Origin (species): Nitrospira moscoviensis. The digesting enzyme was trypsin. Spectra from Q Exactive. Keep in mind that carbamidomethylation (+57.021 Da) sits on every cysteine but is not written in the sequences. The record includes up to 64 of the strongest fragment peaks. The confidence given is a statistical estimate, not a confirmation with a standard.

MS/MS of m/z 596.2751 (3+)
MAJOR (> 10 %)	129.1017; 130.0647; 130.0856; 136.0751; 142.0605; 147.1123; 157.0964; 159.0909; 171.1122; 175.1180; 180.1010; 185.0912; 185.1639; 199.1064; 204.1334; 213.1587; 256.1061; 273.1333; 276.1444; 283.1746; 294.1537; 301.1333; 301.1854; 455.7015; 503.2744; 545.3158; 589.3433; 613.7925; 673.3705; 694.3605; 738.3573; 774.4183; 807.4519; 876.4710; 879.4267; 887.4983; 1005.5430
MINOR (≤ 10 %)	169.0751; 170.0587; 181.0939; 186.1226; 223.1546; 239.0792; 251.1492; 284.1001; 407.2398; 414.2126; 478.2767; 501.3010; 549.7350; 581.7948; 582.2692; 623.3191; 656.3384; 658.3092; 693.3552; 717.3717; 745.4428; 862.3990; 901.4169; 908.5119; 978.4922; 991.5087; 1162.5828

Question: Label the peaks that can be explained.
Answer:
| m/z | ion |
|---|---|
| 147.11 | y1 |
| 204.13 | y2 |
| 301.19 | y3 |
| 501.30 | y5 |
| 717.37 | y7 |
| 613.79 | y11++ |
| 414.21 | b3 |
| 129.10 | y1-H2O |
| 130.09 | y1-NH3 |
| 186.12 | y2-H2O |
| 283.17 | y3-H2O |
| 1162.58 | y11-CH4SO |
| 581.79 | y11-CH4SO++ |
| 284.10 | b2-NH3 |
| 273.13 | a2 |
| 159.09 | imm W |

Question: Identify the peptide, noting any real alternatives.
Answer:
1. NWLM[Oxidation]PM[Oxidation]HQTDSLPGK, near certain
Likely co-fragmented peptide: GVHLAMEYLTQQNKR (3+, m/z 596.64): b2 157.10, y1 175.12, b3 294.15, b4 407.24, b5 478.28, y4 545.32, y5 673.37, b7 738.36, y6 774.42, y7 887.50, b8 901.42